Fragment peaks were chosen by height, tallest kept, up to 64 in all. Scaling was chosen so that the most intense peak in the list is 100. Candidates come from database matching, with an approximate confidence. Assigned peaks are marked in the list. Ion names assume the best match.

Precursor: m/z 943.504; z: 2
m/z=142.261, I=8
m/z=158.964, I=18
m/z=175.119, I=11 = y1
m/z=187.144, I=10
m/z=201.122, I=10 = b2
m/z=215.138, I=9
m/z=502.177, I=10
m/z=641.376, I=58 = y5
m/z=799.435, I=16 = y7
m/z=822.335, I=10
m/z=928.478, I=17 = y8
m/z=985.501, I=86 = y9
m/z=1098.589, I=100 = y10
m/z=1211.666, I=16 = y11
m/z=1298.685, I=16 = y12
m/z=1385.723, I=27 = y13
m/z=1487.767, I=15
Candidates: {"SLQATSSILGESAPQLQR": "firm, 99%"}
Mods: none | Chemical formula: C79H136N24O29 | Protein match: Fork head protein homolog 1 (FKH1, P40466) | Organism: Saccharomyces cerevisiae

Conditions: Material from Saccharomyces cerevisiae was analysed. The enzyme used for digestion was trypsin. MS instrument: Q Exactive.